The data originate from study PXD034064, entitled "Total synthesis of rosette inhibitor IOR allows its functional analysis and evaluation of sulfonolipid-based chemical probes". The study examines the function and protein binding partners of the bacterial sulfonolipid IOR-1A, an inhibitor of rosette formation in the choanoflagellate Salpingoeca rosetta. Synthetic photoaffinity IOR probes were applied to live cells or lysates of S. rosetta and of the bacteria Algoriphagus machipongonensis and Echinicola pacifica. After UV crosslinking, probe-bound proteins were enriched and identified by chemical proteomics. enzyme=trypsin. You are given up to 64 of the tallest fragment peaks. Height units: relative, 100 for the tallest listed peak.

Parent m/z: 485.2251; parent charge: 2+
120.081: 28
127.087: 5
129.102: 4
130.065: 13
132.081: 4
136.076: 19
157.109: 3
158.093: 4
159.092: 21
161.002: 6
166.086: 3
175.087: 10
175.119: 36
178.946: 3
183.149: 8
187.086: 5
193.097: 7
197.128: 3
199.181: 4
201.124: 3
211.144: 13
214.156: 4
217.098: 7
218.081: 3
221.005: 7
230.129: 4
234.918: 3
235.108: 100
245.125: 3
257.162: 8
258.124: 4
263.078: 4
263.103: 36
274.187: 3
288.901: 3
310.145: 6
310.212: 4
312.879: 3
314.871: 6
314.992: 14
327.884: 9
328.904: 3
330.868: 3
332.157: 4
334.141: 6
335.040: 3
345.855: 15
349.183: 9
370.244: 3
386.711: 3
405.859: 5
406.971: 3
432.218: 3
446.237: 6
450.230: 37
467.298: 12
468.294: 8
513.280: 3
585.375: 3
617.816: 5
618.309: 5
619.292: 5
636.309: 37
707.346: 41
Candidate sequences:
1. DFAWTSSR: 0.98
Mods: none
Monoisotopic mass: 968.4352 Da
Intensity explained: 59%
Neutral mass: 968.436 Da
Peak annotations: imm. F 120.08; y_1-H2O 157.11; y_1-NH3 158.09; imm. W 159.09; y_1 175.12; AW-CO internal 230.13; a_2 235.11; y_2-NH3 245.13; AW internal 258.12; b_2 263.10; y_5-NH3(2+) 310.15; y_3-NH3 332.16; b_3 334.14; y_3 349.18; y_4-H2O 432.22; y_4 450.23; y_5 636.31; y_6 707.35